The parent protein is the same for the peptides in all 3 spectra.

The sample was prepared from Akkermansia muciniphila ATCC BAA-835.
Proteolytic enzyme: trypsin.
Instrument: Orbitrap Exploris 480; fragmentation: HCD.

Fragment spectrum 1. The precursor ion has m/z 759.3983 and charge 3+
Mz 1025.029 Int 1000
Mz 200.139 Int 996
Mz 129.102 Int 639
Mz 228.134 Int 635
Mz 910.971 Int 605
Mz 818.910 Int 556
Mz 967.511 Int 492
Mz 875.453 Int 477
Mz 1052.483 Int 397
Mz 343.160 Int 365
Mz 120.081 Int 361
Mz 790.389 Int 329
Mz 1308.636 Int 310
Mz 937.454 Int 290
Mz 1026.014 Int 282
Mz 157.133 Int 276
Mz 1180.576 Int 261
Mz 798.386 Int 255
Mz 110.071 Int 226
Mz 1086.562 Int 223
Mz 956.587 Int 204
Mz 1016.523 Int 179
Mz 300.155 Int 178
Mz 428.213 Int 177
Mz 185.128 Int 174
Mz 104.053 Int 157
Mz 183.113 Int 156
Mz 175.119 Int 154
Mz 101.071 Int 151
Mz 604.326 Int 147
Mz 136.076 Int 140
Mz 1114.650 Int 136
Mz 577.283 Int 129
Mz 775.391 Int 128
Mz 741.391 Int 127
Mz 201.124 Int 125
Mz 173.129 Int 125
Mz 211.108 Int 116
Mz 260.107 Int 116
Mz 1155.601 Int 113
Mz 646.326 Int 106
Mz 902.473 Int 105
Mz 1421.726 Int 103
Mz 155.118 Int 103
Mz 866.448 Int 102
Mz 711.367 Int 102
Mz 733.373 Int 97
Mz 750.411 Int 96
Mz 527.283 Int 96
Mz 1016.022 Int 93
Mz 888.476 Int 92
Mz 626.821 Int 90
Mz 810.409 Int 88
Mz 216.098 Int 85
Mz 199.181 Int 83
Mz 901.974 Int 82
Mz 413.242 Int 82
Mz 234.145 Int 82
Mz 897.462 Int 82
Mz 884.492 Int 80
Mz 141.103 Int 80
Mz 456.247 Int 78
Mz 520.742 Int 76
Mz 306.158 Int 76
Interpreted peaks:
175.119 → y1 +R
306.158 → y2 +M
604.326 → y5 +NAI
733.373 → y6 +E
790.389 → y7 +G
937.454 → y8 +F
1052.483 → y9 +D
1180.576 → y10 +K
1308.636 → y11 +Q
1421.726 → y12 +I
711.367 → y12++
775.391 → y13++ +Q
818.910 → y14++ +S
875.453 → y15++ +L
910.971 → y16++ +A
967.511 → y17++ +L
1025.029 → y18++ +D
228.134 → b2 +NL
343.160 → b3 +D
456.247 → b4 +L
527.283 → b5 +A
866.448 → y15-H2O++
901.974 → y16-H2O++
1016.022 → y18-H2O++
1016.523 → y18-NH3++
211.108 → b2-NH3
200.139 → a2
157.133 → int(LA-CO)
173.129 → int(LS-CO)
183.113 → int(LS-H2O)
185.128 → int(LA)
201.124 → int(LS)
216.098 → int(SQ)
300.155 → int(DLA)
413.242 → int(LDLA)
428.213 → int(ENAI)
101.071 → Q immonium
104.053 → M immonium
120.081 → F immonium
902.473 → y16-H2O++ M+1
Possible identities: {"NLDLALSQIQKDFGENAIMR": 0.99}

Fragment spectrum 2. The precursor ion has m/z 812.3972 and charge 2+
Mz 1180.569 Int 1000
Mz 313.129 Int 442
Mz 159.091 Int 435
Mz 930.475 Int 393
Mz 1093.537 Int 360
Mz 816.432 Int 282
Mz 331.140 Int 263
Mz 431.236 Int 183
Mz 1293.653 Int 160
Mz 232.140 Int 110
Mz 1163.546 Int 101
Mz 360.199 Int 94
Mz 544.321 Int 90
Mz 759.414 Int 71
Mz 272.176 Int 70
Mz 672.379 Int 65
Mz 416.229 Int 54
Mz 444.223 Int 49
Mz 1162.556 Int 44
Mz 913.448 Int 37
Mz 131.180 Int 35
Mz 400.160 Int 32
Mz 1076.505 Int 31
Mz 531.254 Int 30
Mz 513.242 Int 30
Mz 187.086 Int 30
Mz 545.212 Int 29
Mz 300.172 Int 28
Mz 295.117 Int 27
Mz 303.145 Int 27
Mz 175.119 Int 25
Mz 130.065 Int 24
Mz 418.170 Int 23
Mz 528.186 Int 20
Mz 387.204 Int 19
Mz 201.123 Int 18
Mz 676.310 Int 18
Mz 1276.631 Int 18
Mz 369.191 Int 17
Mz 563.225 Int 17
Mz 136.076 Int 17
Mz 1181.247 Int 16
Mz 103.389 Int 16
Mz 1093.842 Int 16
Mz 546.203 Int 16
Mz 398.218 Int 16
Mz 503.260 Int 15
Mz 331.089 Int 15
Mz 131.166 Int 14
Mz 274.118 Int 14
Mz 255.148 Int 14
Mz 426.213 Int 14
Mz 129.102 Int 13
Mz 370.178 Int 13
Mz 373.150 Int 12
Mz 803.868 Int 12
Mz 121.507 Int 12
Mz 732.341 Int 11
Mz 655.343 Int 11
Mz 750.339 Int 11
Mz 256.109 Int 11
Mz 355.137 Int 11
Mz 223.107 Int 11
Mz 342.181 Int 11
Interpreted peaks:
175.119 → y1 +R
232.140 → y2 +G
360.199 → y3 +Q
431.236 → y4 +A
544.321 → y5 +I
672.379 → y6 +Q
759.414 → y7 +S
816.432 → y8 +G
930.475 → y9 +N
1093.537 → y10 +Y
1180.569 → y11 +S
1293.653 → y12 +I
331.140 → b3 +GSW
444.223 → b4 +I
531.254 → b5 +S
913.448 → y9-NH3
1076.505 → y10-NH3
1162.556 → y11-H2O
1163.546 → y11-NH3
1276.631 → y12-NH3
313.129 → b3-H2O
426.213 → b4-H2O
513.242 → b5-H2O
676.310 → b6-H2O
303.145 → a3
416.229 → a4
503.260 → a5
201.123 → int(IS)
256.109 → int(SW-H2O)
272.176 → int(WI-CO)
274.118 → int(SW)
300.172 → int(WI)
369.191 → int(SWI-H2O)
387.204 → int(SWI)
136.076 → Y immonium
159.091 → W immonium
Possible identities: {"GSWISYNGSQIAQGR": 0.99}

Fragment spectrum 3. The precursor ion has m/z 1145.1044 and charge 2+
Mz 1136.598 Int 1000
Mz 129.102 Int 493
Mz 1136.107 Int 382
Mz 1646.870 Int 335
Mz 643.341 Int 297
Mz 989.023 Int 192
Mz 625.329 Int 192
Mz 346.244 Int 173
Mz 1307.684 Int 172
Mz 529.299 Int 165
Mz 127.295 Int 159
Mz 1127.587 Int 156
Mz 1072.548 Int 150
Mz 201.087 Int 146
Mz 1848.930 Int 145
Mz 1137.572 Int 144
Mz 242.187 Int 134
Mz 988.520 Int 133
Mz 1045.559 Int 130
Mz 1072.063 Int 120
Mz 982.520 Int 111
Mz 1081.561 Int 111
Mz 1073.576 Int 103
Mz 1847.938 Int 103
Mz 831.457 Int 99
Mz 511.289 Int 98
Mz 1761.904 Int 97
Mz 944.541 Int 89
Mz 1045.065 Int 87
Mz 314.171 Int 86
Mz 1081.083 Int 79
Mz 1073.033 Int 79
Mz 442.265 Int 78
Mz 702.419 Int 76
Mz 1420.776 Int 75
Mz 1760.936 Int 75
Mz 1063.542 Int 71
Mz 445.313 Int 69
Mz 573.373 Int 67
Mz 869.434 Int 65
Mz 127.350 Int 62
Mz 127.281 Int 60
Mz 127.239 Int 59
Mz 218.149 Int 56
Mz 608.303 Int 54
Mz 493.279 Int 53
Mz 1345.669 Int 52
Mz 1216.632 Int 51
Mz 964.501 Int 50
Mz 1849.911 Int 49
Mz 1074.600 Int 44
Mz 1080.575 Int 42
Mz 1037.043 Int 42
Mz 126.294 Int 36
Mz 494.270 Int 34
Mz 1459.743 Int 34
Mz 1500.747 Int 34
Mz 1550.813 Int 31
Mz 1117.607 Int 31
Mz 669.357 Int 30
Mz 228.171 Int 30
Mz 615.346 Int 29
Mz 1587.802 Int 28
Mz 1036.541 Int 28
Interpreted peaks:
218.149 → y2 +AK
346.244 → y3 +K
445.313 → y4 +V
573.373 → y5 +Q
702.419 → y6 +E
831.457 → y7 +E
944.541 → y8 +I
1073.576 → y9 +E
1307.684 → y11 +YA
1420.776 → y12 +L
1646.870 → y14 +PE
1847.938 → y16 +SN
988.520 → y17++ +K
1045.065 → y18++ +L
1080.575 → y19++ +A
201.087 → b2 +EA
314.171 → b3 +L
442.265 → b4 +K
529.299 → b5 +S
643.341 → b6 +N
869.434 → b8 +PE
982.520 → b9 +L
1216.632 → b11 +YA
1345.669 → b12 +E
1587.802 → b14 +IE
1036.541 → b18++
1072.063 → b19++ +A
129.102 → y1-H2O
511.289 → b5-H2O
625.329 → b6-H2O
964.501 → b9-H2O
1127.587 → b10-H2O
1063.542 → b19-NH3++
615.346 → a6
1136.107 → parent-H2O++
1136.598 → parent-NH3++
228.171 → int(VK)
242.187 → int(LK)
989.023 → y17++ M+1
1037.043 → b18++ M+1
1045.559 → y18++ M+1
1081.083 → y19++ M+1
1848.930 → y16 M+1
Possible identities: {"EALKSNPELYAEIEEQVKAK": 0.99}

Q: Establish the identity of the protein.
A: Protein RecA (recA, B2UPW5).

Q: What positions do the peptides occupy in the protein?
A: NLDLALSQIQKDFGENAIMR (21-40), GSWISYNGSQIAQGR (301-315), EALKSNPELYAEIEEQVKAK (320-339).

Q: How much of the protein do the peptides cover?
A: Of 346 residues, they cover 55 (16%).